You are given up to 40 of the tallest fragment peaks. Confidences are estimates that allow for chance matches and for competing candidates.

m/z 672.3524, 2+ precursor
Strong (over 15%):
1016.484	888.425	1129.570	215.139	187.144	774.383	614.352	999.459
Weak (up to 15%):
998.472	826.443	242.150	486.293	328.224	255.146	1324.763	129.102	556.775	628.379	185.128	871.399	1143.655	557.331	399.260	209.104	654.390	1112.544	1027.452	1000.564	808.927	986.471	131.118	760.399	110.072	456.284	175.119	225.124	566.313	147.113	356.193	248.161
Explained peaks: y1 (185.128), a2 (187.144), b2 (215.139), internal-IQ (242.150), b3 (328.224), internal-IQN (356.193), y3 (399.260), b4 (456.284), y4 (486.293), y10-NH3(2+) (556.775), y5 (557.331), y6 (614.352), y7 (774.383), y8-NH3 (871.399), y8 (888.425), y9-H2O (998.472), y9-NH3 (999.459), y9 (1016.484), y10-NH3 (1112.544), y10 (1129.570)
Assignment: TLIQNC[Carbamidomethyl]GASTIR[Label:13C(6)15N(4)]
Probability: 99%
Next best: none
Modifications: carbamidomethylation on C6 and a heavy SILAC label on R12
Formula: C48[13C]6H96N14[15N]4O19S
Calculated monoisotopic mass: 1342.6903 Da
Mass error: -0.0 ppm
Bonds covered: 9 of 11
Source protein: T-complex protein 1 subunit gamma (CCT3, P49368)
Position in protein: 450-461
Organism: Homo sapiens
Measured neutral mass: 1342.690 Da
Stretches of unproven order: T1-L2, T10-I11

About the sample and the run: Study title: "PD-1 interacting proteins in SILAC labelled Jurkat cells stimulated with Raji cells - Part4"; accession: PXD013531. Sample: Homo sapiens. Sample details: strain: Jurkat T cells with heavy-labelled Raji B cells; material: PD-1-OST affinity-purified complexes from cell lysate; extract: Strep-Tactin affinity purification. Digest: trypsin. Tandem mass spectra were obtained on Orbitrap Fusion Lumos. Processing: isotope clusters collapsed and converted to charge 1; other peaks left as measured.